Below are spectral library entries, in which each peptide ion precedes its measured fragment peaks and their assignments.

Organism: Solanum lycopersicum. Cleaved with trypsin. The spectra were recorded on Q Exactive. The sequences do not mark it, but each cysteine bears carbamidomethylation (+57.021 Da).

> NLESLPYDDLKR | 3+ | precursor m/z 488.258
[110.071,14.50]
[119.049,3.77]
[120.081,21.72]
[129.102,33.11]
[130.086,11.21]
[136.076,100.00] immonium Y
[141.102,15.45]
[147.113,18.73]
[155.118,15.50]
[159.092,3.41]
[159.113,6.10]
[172.115,9.78]
[173.129,27.49] internal SL-CO
[175.119,25.59] y1
[183.112,26.81] internal SL-H2O
[183.149,5.65] internal LP-CO
[199.072,14.05] internal ES-H2O
[200.139,71.34] a2
[201.123,13.48] internal SL
[211.108,4.83] b2-NH3
[211.144,3.48] internal LP
[215.140,6.03] internal LE-CO
[217.081,6.24] internal ES
[217.137,23.67]
[219.080,3.88]
[228.134,15.39] b2
[233.129,20.50] internal PY-CO
[243.135,3.70] internal LE
[261.125,5.11] internal PY
[261.160,4.13]
[276.064,18.18]
[312.157,3.56] internal LES-H2O
[330.167,3.99] internal LES
[331.233,3.67]
[340.150,5.41] b3-NH3
[347.140,3.58]
[357.177,3.41] b3
[375.134,12.41]
[376.149,4.54] internal PYD
[416.299,15.01] y3
[418.997,5.03]
[431.737,5.37]
[453.738,75.49] y7++
[458.264,4.52]
[485.308,4.91]
[491.181,3.42] internal PYDD
[531.323,18.32] y4
[545.282,4.71] y9-NH3++
[549.306,14.04]
[587.310,3.89]
[635.308,3.44]
[646.352,30.25] y5
[675.323,5.58]
[729.430,11.40]
[730.425,20.23]
[750.378,5.08]
[765.416,4.06]
[788.402,4.94]
[809.416,37.43] y6
[874.445,3.52]
[875.441,16.94]
[889.454,4.46]
[906.468,93.99] y7
[1106.572,3.63]
Match probability: 0.99

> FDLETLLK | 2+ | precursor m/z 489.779
[120.073,4.52]
[120.081,100.00] immonium F
[129.103,3.92] y1-H2O
[147.113,7.60] y1
[191.116,3.37]
[215.140,5.57] internal TL
[217.096,10.64]
[229.120,3.49] internal DL
[235.107,21.90] a2
[260.198,7.28] y2
[263.103,14.17] b2
[326.173,6.00] internal LET-H2O
[344.184,6.22] internal LET
[390.171,5.22]
[418.995,11.22]
[554.283,4.40]
[603.376,5.51] y5
[716.454,7.10] y6
[831.484,15.16] y7
Match probability: 0.99

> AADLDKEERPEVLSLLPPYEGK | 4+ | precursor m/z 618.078
[110.072,2.64]
[115.087,4.66] a2
[120.081,10.12]
[126.055,3.05]
[129.102,12.92] y1-H2O
[130.086,3.85] y1-NH3
[136.076,11.43] immonium Y
[143.082,10.30] b2
[147.112,3.44] y1
[159.093,2.46]
[201.123,2.90] internal LS
[204.135,5.95] y2
[215.139,3.35]
[226.034,2.67]
[227.102,3.75] internal PE
[233.128,4.51] internal PY-CO
[258.108,19.93] b3
[261.123,3.44] internal PY
[297.150,4.43] y5++
[315.168,3.22] y3-H2O
[333.178,4.34] y3
[343.200,3.32]
[345.677,51.95] y6++
[358.175,2.72] internal PPY
[390.168,6.00] internal PYE
[486.223,5.09] b5
[487.221,12.54] internal PPYE
[496.231,3.65]
[506.214,3.08]
[562.256,11.99]
[593.293,42.48] y5
[627.801,11.33] b11++
[663.344,5.04]
[663.837,3.47]
[672.335,5.06] y6-H2O
[677.337,10.97] b12++
[690.345,100.00] y6
[697.357,5.80]
[706.863,4.16]
[719.879,7.93]
[733.886,5.85] b13++
[734.378,5.76]
[743.361,4.14] b7
[755.404,3.35]
[759.423,3.70]
[768.390,35.13] b14-H2O++
[777.392,41.77] b14++
[810.935,4.88]
[811.422,3.33]
[819.939,10.71]
[820.947,10.87]
[824.935,5.11] b15-H2O++
[825.427,10.91] b15-NH3++
[833.938,5.61] b15++
[859.483,4.14]
[1296.674,3.89]
Match probability: 0.99

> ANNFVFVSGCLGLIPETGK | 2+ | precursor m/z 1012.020
[120.081,8.13] immonium F
[129.102,3.40] y1-H2O
[136.077,1.83]
[147.112,2.57] y1
[186.088,10.05] b2
[204.134,1.95] y2
[226.478,2.65]
[227.102,1.81] internal PE
[229.093,1.98] internal NN
[234.125,2.63] internal NF-CO
[240.442,1.63]
[247.146,2.24] internal FV
[262.119,2.47] internal NF
[282.118,1.77] b3-H2O
[300.130,14.11] b3
[305.182,19.20] y3
[328.151,2.27] internal PET
[361.189,3.49] internal NFV
[376.161,2.42] internal NNF
[383.799,1.70]
[385.151,2.28]
[402.179,3.57]
[419.205,8.73] a4
[434.224,1.74] y4
[447.197,12.73] b4
[458.204,2.59]
[484.221,2.96]
[495.263,1.84]
[501.245,7.70]
[512.212,3.02]
[513.267,6.12] y5-H2O
[518.269,2.70] a5
[529.244,2.17] b5-NH3
[531.278,100.00] y5
[546.271,7.03] b5
[570.281,1.94]
[588.281,7.21]
[644.366,14.17] y6
[648.798,2.10]
[659.275,1.90]
[676.313,2.03] b6-NH3
[693.335,3.12] b6
[701.367,2.09]
[792.398,2.57] b7
[814.468,6.33] y8
[927.550,2.12] y9
[947.497,2.76]
[1144.606,6.60] y11
[1231.646,16.24] y12
[1330.698,3.60] y13
[1366.688,2.64]
[1477.787,12.11] y14
[1576.849,2.79] y15
Match probability: 0.99